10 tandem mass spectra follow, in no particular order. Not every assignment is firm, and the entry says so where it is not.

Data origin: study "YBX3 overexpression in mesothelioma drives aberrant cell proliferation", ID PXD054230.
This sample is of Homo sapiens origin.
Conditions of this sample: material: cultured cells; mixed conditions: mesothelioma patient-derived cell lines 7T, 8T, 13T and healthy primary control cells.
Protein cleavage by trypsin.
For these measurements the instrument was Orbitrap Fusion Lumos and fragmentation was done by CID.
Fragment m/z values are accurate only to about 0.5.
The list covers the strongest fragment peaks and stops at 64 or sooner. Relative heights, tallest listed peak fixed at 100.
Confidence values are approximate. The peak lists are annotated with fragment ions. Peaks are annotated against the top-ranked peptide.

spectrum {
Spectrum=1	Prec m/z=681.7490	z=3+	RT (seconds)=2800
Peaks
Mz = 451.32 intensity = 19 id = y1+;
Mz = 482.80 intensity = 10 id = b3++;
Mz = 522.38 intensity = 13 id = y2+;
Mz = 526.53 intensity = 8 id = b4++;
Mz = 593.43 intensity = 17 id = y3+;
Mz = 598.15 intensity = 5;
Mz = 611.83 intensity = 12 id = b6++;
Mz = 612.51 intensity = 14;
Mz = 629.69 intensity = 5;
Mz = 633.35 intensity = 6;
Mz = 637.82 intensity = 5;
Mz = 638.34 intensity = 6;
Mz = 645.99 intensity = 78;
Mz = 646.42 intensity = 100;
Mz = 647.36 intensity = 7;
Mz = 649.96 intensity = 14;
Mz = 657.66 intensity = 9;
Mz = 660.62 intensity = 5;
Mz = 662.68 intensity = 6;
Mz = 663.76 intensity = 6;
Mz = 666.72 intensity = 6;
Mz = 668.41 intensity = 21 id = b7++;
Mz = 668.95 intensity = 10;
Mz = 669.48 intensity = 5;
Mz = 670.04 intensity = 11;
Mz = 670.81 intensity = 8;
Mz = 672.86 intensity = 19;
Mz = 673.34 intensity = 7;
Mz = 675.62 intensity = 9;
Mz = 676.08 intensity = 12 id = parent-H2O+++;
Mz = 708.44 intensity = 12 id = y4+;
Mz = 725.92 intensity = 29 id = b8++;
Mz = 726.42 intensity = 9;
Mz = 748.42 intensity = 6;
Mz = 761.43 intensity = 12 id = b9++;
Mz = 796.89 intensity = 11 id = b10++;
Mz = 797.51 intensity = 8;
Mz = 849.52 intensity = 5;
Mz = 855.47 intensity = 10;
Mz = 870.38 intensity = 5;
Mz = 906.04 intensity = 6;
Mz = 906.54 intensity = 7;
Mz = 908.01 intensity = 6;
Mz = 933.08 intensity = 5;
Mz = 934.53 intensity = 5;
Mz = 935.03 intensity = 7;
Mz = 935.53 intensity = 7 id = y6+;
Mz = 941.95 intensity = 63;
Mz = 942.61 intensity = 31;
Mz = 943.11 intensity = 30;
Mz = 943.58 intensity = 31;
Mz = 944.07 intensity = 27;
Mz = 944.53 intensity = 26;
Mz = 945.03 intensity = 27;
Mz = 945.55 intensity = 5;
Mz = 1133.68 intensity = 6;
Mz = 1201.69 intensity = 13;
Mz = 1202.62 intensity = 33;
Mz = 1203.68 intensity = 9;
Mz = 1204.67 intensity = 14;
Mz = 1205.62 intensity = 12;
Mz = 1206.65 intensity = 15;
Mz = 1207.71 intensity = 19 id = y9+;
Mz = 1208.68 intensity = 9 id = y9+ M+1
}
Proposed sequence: (tmtpro)-K(tmtpro)VQSGNIN(deam)AAK(tmtpro) [95%]

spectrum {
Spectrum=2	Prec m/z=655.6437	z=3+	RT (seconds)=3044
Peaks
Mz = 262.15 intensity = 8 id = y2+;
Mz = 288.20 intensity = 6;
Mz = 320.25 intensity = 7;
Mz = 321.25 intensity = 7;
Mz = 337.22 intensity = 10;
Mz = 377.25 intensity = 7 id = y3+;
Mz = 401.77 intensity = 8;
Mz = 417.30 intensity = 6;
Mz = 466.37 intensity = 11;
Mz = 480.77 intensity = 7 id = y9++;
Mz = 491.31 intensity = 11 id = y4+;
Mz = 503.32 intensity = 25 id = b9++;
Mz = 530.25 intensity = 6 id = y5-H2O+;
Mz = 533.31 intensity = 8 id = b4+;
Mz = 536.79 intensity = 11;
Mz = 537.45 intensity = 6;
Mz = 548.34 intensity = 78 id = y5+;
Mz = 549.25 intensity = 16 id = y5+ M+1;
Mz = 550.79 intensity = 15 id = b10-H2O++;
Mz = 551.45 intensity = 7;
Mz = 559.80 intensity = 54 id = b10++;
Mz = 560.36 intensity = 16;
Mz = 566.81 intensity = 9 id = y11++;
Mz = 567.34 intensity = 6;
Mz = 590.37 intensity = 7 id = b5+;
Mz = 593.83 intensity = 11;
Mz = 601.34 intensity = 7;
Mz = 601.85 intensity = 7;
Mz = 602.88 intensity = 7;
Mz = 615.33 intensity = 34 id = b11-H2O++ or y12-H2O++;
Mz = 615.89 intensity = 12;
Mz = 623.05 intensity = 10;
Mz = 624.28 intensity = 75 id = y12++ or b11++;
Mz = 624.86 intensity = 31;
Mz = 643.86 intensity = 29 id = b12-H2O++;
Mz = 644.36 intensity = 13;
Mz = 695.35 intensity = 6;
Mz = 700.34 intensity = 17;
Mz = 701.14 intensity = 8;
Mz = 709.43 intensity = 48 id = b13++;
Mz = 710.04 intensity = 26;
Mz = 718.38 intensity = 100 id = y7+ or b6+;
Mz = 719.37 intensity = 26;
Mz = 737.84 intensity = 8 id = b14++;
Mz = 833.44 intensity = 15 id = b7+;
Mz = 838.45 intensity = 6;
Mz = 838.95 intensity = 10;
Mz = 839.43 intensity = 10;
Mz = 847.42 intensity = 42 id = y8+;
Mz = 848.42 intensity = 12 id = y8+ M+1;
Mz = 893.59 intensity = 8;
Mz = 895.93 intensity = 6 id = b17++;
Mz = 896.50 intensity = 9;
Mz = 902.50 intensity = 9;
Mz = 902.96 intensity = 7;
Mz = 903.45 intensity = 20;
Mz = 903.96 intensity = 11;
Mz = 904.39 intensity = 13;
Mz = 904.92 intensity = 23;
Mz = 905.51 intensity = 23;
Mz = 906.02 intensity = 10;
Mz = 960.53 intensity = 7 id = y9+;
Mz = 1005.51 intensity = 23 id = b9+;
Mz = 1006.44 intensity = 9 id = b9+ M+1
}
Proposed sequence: (tmtpro)-GGGGGQDN(deam)GLEGLGNDSR [95%]

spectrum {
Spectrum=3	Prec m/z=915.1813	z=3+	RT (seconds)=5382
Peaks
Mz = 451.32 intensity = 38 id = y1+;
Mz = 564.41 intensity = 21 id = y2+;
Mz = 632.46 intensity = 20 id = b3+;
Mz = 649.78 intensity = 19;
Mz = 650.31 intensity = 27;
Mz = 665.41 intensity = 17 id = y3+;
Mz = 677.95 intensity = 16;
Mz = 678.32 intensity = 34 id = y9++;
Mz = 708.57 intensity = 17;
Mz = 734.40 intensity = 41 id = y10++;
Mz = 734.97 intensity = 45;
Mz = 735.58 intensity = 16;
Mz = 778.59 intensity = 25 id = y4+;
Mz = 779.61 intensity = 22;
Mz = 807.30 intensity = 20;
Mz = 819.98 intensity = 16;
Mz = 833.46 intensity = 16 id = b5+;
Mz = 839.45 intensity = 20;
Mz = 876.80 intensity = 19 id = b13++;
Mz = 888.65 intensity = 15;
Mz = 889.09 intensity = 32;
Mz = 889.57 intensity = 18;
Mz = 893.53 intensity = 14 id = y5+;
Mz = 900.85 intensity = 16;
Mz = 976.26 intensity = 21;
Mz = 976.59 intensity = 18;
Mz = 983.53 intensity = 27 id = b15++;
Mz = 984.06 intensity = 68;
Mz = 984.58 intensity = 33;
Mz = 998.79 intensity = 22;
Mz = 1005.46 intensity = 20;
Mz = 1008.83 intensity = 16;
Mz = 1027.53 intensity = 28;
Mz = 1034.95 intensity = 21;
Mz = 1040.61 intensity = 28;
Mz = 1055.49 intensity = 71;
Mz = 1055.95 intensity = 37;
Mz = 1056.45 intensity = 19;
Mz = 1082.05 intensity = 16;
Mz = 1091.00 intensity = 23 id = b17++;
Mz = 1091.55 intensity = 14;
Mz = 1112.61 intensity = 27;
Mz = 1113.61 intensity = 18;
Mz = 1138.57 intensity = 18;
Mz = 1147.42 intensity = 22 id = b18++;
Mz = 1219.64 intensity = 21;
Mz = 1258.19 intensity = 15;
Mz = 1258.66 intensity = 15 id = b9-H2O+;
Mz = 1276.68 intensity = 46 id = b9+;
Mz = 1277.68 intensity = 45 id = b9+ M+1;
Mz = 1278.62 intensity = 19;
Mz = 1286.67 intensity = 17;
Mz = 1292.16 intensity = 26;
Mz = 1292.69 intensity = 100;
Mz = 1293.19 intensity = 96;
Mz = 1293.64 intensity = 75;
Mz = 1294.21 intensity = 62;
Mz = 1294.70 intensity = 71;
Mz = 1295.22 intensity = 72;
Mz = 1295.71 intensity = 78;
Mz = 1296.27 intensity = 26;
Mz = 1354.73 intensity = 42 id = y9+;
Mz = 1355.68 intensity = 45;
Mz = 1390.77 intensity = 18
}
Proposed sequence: (tmtpro)-TILSNQTVDIPENVDITLK(tmtpro) plus a sodium ion in place of a proton (+21.982 Da), site not determined [40%]

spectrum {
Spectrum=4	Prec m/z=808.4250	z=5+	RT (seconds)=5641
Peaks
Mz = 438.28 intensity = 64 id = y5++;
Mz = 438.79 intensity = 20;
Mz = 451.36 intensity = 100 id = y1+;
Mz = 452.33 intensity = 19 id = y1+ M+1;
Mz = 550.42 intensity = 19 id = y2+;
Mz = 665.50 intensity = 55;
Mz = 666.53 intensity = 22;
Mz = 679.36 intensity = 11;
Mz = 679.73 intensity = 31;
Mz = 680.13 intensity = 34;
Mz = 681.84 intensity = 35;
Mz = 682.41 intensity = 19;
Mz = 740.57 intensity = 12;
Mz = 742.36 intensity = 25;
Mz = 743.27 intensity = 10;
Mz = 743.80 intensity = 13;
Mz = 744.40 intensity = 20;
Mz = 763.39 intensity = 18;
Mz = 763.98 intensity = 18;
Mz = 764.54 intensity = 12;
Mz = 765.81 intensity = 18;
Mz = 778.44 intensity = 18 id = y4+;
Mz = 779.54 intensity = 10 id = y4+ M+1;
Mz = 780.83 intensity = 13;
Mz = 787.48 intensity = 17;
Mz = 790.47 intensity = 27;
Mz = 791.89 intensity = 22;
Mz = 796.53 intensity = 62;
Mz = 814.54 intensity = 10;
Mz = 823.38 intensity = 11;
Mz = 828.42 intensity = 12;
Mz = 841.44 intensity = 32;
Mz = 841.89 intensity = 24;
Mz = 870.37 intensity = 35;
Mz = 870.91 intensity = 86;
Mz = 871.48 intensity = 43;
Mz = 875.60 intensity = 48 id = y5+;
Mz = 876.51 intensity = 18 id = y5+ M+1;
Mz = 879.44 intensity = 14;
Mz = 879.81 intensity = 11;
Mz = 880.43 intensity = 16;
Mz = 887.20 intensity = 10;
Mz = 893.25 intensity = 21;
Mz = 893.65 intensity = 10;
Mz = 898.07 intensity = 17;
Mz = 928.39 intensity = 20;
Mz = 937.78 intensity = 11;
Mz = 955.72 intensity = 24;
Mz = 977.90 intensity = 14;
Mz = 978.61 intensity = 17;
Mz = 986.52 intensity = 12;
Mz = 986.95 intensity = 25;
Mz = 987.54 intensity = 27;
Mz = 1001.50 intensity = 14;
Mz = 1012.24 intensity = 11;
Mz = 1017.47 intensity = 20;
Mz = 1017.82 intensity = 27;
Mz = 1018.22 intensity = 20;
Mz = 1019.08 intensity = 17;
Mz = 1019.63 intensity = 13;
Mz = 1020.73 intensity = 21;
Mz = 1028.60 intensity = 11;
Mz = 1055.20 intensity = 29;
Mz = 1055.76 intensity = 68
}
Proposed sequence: (tmtpro)-EVDEQMLNVQNK(tmtpro)N(deam)SSYFVEWIPNNVK(tmtpro) [20%] or (tmtpro)-EVDEQMLNVQN(deam)K(tmtpro)NSSYFVEWIPNNVK(tmtpro) [10%] or (tmtpro)-EVDEQMLNVQNK(tmtpro)NSSYFVEWIPNN(deam)VK(tmtpro) [10%] or (tmtpro)-EVDEQMLN(deam)VQNK(tmtpro)NSSYFVEWIPNNVK(tmtpro) [10%]
Same sequence; the site is what is uncertain.

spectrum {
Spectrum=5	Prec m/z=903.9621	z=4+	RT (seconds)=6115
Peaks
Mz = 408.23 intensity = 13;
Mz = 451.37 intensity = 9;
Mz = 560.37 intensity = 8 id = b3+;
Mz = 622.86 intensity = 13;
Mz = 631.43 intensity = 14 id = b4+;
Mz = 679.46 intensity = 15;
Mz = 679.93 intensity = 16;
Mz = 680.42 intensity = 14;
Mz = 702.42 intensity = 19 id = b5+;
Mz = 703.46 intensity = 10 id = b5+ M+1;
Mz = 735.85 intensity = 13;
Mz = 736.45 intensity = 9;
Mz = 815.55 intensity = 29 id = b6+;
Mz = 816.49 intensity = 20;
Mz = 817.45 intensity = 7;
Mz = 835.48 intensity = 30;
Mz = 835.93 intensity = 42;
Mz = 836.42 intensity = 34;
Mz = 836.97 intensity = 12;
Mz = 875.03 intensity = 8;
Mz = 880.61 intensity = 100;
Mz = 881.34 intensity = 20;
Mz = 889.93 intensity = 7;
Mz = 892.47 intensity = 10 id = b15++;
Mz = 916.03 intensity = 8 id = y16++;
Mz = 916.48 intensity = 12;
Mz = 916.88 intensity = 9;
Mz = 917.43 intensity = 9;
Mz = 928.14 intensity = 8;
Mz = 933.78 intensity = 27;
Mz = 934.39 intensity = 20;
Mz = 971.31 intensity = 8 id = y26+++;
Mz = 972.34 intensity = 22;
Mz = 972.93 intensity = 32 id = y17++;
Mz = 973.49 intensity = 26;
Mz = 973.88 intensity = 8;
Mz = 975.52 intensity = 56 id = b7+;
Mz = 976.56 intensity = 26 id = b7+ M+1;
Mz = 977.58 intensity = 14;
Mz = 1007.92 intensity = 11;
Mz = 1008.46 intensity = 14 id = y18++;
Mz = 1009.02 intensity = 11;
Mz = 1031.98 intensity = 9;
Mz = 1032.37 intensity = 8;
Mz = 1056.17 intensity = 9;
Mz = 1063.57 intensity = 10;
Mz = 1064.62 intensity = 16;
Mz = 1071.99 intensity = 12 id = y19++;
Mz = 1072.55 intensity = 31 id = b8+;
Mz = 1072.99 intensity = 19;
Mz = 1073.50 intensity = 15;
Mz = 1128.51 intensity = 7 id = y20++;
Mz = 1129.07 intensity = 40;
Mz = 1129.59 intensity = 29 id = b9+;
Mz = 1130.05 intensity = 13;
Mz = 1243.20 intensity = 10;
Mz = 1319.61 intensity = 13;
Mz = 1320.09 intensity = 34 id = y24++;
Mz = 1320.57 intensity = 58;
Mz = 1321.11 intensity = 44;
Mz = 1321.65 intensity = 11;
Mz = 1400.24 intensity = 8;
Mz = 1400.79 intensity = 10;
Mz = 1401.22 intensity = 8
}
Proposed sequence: (tmtpro)-AALAALC(cam)PGDLIQAIN(deam)GESTELMTHLEAQNR [45%] or (tmtpro)-AALAALC(cam)PGDLIQAINGESTELMTHLEAQN(deam)R [35%] or (tmtpro)-AALAALC(cam)PGDLIQAINGESTELMTHLEAQ(deam)NR [5%]
Same sequence; the site is what is uncertain.

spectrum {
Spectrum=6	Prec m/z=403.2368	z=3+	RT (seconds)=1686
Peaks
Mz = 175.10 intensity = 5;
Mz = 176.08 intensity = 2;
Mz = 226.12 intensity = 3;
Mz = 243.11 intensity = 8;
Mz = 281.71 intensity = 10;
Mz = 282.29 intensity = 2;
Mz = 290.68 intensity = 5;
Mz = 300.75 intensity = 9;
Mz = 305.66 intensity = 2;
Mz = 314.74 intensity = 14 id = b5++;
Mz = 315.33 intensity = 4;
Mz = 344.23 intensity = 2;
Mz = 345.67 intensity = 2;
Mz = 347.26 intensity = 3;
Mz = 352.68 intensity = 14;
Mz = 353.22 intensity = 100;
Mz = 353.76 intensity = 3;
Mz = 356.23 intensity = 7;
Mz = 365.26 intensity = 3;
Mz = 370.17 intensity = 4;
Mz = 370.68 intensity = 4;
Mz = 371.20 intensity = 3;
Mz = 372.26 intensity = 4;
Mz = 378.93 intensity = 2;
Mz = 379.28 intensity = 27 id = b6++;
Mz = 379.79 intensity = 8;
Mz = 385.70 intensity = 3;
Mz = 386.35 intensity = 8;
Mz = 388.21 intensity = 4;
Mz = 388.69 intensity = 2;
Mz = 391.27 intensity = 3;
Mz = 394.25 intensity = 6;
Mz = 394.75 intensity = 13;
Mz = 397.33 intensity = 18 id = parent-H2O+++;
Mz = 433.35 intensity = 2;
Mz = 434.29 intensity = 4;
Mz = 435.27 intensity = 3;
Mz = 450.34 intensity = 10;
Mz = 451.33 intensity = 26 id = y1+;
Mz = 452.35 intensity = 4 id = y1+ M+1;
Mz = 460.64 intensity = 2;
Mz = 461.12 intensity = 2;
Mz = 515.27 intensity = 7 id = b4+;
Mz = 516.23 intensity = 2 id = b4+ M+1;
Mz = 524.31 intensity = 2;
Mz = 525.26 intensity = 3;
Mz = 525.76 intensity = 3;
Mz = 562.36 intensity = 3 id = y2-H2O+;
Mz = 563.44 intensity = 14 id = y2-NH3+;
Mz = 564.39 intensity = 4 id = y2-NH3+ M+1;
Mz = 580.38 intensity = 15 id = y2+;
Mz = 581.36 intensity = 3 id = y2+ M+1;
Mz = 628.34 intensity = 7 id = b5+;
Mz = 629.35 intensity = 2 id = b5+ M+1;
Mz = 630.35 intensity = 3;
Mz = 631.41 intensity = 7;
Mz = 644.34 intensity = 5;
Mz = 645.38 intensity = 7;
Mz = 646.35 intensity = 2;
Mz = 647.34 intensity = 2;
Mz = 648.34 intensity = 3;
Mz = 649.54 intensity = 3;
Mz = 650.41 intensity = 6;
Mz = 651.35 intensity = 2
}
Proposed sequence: TRQELEK(tmtpro) [90%]

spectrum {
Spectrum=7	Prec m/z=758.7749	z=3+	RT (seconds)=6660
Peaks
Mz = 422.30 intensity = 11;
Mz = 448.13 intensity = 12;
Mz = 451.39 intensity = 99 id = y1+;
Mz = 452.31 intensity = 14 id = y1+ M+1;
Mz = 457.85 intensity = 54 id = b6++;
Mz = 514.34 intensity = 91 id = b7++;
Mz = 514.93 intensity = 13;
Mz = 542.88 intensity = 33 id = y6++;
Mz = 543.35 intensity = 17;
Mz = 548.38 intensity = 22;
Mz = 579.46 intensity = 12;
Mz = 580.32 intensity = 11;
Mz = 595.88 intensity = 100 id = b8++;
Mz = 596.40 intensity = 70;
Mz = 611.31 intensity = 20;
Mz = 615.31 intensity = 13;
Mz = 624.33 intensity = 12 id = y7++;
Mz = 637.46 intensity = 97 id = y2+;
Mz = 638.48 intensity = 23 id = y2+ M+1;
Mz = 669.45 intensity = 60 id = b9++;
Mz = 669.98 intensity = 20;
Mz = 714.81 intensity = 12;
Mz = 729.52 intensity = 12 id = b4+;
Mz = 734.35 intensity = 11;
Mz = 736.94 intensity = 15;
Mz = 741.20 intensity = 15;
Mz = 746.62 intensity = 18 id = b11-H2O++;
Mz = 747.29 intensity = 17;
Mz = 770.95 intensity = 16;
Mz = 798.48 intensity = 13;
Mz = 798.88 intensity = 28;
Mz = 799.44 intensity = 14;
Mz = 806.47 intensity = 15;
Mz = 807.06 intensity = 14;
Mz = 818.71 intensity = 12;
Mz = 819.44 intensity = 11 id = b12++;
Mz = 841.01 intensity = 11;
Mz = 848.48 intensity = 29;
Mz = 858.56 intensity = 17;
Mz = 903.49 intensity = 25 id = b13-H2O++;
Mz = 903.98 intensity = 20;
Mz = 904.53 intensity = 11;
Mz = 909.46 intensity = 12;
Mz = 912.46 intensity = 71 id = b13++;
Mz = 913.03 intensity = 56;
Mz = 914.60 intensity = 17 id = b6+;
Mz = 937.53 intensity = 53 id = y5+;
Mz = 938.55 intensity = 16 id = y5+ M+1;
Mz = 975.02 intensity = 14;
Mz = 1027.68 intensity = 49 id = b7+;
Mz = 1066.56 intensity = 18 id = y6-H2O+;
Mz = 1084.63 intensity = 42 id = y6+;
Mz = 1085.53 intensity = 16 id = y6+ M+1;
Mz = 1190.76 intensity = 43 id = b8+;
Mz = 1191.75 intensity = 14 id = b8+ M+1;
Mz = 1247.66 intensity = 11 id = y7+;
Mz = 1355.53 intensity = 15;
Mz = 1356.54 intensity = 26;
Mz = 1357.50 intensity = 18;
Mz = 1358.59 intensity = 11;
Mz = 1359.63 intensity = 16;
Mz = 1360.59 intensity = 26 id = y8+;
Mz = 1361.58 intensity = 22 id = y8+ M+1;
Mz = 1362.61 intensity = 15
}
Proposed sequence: (tmtpro)-LVLVNALYFN(deam)GQWK(tmtpro) [90%]

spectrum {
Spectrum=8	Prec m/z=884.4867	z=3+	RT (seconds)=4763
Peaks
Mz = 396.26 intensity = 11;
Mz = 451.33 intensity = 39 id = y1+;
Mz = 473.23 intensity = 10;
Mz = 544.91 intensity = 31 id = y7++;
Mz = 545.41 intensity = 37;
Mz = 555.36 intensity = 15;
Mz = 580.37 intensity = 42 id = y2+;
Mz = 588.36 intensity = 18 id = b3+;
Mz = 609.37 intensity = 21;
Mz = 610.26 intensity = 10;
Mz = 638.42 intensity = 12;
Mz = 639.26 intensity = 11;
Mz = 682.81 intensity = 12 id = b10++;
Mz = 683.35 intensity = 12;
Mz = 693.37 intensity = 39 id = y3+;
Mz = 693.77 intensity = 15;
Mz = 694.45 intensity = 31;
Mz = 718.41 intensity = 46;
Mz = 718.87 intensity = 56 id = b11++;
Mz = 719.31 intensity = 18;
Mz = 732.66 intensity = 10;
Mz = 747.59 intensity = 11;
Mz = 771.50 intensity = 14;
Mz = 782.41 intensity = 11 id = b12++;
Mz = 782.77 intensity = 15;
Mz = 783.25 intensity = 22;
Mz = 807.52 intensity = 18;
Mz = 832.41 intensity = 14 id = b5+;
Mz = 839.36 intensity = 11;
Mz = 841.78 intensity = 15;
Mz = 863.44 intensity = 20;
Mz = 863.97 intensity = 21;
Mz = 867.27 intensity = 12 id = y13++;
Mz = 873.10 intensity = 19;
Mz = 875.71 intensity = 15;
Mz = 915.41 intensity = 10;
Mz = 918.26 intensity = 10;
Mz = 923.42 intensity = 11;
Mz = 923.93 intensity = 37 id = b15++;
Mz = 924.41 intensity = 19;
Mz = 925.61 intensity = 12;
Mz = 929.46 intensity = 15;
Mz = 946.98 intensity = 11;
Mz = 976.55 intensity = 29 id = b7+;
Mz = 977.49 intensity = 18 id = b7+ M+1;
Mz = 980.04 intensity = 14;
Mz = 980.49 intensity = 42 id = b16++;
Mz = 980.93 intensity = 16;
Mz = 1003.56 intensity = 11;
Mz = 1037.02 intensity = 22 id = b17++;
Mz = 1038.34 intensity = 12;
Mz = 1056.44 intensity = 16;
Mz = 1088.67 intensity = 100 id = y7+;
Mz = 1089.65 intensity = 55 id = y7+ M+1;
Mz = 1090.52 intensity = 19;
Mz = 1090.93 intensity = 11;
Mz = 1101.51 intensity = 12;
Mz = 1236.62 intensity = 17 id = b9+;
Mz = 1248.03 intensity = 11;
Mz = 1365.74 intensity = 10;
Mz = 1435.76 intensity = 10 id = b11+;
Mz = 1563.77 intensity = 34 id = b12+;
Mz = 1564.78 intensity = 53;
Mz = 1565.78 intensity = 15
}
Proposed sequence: (tmtpro)-IGIEDSGPYQAQPNAILEK(tmtpro) [99%]

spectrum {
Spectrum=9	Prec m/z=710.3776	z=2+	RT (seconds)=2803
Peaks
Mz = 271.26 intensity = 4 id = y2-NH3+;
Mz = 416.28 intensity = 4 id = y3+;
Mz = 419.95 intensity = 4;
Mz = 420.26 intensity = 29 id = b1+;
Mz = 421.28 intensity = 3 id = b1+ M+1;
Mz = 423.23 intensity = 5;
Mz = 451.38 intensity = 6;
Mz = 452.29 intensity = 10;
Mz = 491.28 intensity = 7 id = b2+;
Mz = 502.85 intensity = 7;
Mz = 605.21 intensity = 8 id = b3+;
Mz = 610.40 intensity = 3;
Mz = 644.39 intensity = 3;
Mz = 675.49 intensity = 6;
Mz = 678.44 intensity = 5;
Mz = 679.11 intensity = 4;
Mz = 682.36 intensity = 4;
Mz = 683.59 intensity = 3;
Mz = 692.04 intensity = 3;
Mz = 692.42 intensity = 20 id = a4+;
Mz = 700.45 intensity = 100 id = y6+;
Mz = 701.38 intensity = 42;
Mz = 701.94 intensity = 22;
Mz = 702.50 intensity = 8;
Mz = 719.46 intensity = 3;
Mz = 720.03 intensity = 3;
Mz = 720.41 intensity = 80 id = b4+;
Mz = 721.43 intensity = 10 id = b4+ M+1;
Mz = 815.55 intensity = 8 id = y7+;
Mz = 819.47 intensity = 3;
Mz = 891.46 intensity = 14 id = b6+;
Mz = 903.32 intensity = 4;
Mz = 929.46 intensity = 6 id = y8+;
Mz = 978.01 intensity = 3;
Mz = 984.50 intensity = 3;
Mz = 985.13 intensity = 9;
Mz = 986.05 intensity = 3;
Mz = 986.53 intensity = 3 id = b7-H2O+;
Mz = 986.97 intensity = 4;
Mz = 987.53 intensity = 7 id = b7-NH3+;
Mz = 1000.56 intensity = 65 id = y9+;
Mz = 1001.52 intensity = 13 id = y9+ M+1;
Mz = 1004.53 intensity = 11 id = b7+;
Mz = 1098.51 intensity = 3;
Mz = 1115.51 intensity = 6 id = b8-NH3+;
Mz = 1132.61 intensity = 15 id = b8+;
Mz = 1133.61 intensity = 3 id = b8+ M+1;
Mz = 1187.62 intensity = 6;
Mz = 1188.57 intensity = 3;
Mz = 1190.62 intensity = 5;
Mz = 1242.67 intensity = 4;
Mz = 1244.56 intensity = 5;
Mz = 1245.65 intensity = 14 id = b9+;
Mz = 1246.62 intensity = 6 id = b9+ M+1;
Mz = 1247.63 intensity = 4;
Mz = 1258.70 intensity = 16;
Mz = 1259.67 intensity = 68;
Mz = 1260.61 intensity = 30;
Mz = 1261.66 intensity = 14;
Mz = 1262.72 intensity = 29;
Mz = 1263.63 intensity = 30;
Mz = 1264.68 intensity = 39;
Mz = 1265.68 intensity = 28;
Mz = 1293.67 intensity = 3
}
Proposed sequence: (tmtpro)-DANN(deam)GNLQLR [99%]

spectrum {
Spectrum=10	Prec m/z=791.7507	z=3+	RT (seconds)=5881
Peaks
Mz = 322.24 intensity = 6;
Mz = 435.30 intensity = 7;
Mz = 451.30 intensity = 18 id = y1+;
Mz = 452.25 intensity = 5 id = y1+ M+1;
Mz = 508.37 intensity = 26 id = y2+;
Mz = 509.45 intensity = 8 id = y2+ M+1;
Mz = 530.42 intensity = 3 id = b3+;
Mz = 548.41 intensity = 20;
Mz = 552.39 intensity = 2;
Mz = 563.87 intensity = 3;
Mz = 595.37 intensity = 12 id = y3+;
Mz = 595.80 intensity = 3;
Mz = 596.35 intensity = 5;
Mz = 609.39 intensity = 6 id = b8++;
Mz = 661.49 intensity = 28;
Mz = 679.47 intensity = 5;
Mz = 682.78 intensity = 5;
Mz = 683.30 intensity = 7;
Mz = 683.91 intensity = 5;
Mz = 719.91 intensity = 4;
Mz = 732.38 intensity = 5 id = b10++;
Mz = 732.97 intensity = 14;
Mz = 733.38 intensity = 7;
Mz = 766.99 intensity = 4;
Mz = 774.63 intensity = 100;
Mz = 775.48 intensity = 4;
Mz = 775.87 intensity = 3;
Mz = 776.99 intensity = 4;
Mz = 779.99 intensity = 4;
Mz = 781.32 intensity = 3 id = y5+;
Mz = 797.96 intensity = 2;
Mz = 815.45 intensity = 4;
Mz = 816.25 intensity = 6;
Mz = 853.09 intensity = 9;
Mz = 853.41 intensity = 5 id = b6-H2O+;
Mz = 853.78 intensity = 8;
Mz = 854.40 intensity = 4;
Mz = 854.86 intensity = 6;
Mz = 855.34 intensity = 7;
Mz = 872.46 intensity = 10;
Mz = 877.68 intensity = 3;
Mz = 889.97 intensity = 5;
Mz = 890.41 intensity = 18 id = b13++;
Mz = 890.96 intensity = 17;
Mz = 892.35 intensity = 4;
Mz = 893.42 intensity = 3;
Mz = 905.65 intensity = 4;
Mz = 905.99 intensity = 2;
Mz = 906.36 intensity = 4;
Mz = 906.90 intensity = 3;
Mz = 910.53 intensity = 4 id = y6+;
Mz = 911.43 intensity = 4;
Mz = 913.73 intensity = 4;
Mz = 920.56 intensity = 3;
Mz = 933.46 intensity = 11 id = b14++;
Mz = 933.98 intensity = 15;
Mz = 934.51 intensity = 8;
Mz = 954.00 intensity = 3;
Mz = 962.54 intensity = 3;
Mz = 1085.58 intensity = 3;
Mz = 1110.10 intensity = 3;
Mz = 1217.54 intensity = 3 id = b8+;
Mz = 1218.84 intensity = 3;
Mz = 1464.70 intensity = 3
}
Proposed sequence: (tmtpro)-GPAVIEC(cam)WFVEDASGK(tmtpro) [90%]